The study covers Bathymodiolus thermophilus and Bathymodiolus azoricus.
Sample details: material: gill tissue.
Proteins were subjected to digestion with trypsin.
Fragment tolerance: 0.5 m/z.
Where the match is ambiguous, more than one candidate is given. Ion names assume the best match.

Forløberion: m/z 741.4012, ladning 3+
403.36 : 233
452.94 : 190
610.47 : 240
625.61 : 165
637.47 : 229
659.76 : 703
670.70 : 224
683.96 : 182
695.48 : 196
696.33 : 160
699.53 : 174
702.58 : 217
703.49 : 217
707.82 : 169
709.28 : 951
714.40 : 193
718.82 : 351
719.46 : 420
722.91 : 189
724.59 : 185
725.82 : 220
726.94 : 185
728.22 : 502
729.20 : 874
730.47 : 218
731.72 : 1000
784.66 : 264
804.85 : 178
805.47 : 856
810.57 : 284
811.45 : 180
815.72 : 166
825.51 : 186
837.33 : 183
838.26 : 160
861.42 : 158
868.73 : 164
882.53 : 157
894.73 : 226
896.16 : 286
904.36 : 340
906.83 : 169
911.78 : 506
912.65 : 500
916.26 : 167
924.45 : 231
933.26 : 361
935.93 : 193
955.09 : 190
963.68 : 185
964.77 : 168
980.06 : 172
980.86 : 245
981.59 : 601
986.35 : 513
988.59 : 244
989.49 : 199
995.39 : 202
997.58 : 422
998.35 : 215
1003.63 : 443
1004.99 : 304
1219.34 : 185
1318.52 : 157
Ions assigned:
ion	m/z
y7+	805.47
y7++	403.36
y8+	904.36
y8++	452.94
y9+	1003.63
y17++	933.26
b6+	719.46
b11++	610.47
b12++	659.76
b13++	709.28
y18++ or b18++	981.59
Match: FIPDFVTTQGIVVPNYVANK (prob. 90%)
Modified residues: none
Formula: C105H160N24O29
Precursor error: +1.6 ppm
Matched intensity: 28%
Bonds covered: 5 of 19
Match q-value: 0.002
Order not fixed by the main ion series: F1-P3, D4-V6, T7-I11, P14-K20